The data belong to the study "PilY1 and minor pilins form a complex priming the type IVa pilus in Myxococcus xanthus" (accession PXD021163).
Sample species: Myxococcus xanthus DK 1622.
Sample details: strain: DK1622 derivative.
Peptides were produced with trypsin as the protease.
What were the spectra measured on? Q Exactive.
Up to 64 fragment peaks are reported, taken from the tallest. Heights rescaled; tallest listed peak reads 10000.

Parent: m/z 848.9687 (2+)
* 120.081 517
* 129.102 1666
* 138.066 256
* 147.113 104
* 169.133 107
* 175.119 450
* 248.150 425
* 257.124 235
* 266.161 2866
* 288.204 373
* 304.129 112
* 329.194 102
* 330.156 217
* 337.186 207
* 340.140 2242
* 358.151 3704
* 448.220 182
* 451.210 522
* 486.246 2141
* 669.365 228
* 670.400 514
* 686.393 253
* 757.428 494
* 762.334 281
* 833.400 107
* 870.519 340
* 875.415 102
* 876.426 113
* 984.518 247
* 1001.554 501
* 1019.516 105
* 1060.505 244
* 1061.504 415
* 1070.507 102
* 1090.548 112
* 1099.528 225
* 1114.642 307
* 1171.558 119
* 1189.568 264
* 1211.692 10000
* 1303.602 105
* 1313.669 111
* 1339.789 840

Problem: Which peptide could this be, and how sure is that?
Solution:
1) GYHKPIMIAGGLGNIR	secure

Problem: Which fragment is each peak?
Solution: 175.119: y(1), 266.161: int HK, 288.204: y(2), 330.156: a(3), 340.140: b(3)-H2O, 358.151: b(3), 486.246: b(4), 669.365: y(7)-NH3, 670.400: y(13)^2+, 686.393: y(7), 757.428: y(8), 870.519: y(9), 1001.554: y(10), 1114.642: y(11), 1211.692: y(12), 1339.789: y(13)

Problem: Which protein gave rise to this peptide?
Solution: Phosphoribosylformylglycinamidine synthase (purL, Q1D9V4), residues 409 to 424.